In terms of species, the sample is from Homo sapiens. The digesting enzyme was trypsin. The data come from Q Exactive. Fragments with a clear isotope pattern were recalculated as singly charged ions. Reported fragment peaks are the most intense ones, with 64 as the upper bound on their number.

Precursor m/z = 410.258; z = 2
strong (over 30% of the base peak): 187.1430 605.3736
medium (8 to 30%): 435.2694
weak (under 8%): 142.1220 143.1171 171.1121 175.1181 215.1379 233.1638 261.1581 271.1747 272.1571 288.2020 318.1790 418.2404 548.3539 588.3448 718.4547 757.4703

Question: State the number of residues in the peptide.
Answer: 7 amino acid residues.

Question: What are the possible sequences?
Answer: TLGLFLR
Reliability: very strong, 99%
Next best: -

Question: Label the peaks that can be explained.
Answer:
int. LG-CO 143.1171
int. LG 171.1121
y1 175.1181
a2 187.1430
b2 215.1379
int. LF-CO 233.1638
int. LF 261.1581
y2-NH3 271.1747
b3 272.1571
y2 288.2020
int. GLF 318.1790
y3-NH3 418.2404
y3 435.2694
y4 548.3539
y5-NH3 588.3448
y5 605.3736
y6 718.4547

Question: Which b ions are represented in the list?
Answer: b2 and b3.